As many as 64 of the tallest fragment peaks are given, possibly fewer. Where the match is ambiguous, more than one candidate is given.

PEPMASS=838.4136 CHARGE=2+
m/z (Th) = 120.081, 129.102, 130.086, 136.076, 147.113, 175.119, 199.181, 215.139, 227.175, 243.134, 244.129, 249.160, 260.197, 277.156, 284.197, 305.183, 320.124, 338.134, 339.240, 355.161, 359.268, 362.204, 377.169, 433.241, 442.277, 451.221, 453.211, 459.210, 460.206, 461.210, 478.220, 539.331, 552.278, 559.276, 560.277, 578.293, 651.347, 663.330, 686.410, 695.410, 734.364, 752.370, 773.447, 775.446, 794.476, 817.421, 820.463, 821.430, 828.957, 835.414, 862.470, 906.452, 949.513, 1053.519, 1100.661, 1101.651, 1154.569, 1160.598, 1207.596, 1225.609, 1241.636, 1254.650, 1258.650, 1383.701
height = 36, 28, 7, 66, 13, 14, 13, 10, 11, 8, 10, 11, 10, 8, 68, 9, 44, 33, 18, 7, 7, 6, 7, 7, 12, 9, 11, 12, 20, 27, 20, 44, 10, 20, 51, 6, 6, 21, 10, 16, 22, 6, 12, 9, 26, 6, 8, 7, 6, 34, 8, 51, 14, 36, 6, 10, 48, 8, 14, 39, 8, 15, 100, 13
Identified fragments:
mz,ion
120.081,immonium F
129.102,y1-H2O
130.086,y1-NH3
136.076,immonium Y
147.113,y1
244.129,ATA internal
305.183,y3
320.124,b3-H2O
338.134,b3
433.241,y4
451.221,b4
663.330,y6
734.364,y7
835.414,y8
906.452,y9
1053.519,y10
1154.569,y11
1207.596,y12-H2O
1225.609,y12
Call: SSYLATFATATEQASK
Match confidence: very high
PTMs: none
Elemental formula: C73H114N18O27
Intensity explained: 42%
Bonds covered: 11 of 15
Organism: Nematostella vectensis
Residues the ladder does not order: S1-Y3, T11-E12, A14-S15

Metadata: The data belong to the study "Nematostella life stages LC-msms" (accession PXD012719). Derived from Nematostella vectensis. The enzyme used for digestion was trypsin. Acquired on Q Exactive. Multiply charged fragments may be listed at their singly charged m/z, since the data were charge-deconvoluted.